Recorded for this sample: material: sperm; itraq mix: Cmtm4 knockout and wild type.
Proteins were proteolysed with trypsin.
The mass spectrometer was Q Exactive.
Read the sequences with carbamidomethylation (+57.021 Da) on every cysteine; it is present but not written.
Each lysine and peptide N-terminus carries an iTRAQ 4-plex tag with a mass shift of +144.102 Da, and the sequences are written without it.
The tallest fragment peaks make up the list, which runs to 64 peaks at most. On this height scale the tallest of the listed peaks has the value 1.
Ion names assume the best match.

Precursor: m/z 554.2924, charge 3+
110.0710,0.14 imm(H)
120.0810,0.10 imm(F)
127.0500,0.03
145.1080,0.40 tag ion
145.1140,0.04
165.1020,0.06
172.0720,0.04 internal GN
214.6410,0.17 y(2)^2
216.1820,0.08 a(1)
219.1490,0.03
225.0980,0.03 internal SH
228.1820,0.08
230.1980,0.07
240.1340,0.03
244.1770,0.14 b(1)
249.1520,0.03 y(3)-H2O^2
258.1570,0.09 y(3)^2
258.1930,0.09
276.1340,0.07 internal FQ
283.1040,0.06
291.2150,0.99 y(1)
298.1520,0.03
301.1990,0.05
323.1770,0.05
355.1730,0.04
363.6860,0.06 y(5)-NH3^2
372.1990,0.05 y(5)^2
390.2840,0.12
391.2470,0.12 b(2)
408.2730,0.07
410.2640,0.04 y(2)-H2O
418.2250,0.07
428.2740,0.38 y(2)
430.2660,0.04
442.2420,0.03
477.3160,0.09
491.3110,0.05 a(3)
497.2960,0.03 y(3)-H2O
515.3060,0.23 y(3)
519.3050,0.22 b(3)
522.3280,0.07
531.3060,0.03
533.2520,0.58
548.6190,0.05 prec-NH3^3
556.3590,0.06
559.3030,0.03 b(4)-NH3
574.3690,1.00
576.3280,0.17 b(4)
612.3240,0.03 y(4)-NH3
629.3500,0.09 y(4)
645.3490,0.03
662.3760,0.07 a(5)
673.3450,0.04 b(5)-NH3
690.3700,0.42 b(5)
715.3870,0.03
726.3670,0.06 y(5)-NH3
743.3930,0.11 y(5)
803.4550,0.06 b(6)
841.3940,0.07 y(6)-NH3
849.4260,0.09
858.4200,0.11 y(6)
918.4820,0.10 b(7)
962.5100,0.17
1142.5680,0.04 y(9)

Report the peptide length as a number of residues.
Its length is 12 residues.

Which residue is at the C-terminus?
Lysine, symbol K.

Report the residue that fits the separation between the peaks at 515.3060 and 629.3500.
The spacing of 114.0440 matches asparagine (N), whose residue mass is 114.0429.

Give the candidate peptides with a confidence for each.
- VFQGNLDNNSHK | 99%

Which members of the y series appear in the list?
y1, y2, y3, y4, y5, y6 and y9.